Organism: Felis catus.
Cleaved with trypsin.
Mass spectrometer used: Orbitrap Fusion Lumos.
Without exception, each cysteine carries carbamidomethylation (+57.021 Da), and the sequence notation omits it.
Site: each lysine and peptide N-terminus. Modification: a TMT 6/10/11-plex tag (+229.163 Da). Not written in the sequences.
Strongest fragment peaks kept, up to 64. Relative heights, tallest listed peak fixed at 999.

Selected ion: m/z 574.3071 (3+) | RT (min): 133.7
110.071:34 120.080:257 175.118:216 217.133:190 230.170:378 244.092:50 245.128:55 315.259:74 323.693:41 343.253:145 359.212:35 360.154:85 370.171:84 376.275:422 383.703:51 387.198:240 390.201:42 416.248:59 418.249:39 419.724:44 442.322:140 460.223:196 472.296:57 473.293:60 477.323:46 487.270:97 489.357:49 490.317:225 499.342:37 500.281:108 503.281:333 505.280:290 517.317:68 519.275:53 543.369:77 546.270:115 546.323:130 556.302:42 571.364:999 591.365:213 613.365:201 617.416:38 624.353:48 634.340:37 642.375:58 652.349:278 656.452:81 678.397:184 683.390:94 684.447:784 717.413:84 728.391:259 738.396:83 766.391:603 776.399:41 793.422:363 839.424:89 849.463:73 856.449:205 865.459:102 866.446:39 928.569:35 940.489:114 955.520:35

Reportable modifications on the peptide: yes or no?
No, none to report.

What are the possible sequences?
1) STSFNVQDLLPDR, probability 0.99

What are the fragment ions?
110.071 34 n/a
120.080 257 F immonium
175.118 216 y1
217.133 190 n/a
230.170 378 cleaved tag
244.092 50 n/a
245.128 55 n/a
315.259 74 n/a
323.693 41 n/a
343.253 145 n/a
359.212 35 n/a
360.154 85 n/a
370.171 84 y3-NH3
376.275 422 n/a
383.703 51 n/a
387.198 240 y3
390.201 42 n/a
416.248 59 n/a
418.249 39 b2
419.724 44 y7-H2O^2
442.322 140 n/a
460.223 196 n/a
472.296 57 n/a
473.293 60 n/a
477.323 46 n/a
487.270 97 b3-H2O
489.357 49 n/a
490.317 225 n/a
499.342 37 n/a
500.281 108 y4
503.281 333 n/a
505.280 290 b3
517.317 68 n/a
519.275 53 n/a
543.369 77 n/a
546.270 115 n/a
546.323 130 n/a
556.302 42 n/a
571.364 999 n/a
591.365 213 n/a
613.365 201 y5
617.416 38 n/a
624.353 48 a4
634.340 37 b4-H2O
642.375 58 n/a
652.349 278 b4
656.452 81 n/a
678.397 184 n/a
683.390 94 n/a
684.447 784 n/a
717.413 84 n/a
728.391 259 y6
738.396 83 a5
766.391 603 b5
776.399 41 n/a
793.422 363 n/a
839.424 89 y7-NH3
849.463 73 n/a
856.449 205 y7
865.459 102 b6
866.446 39 n/a
928.569 35 n/a
940.489 114 n/a
955.520 35 y8

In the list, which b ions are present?
b2, b3, b4, b5 and b6.

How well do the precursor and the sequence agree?
A theoretical m/z of 574.3071 puts the error at 0.0 ppm.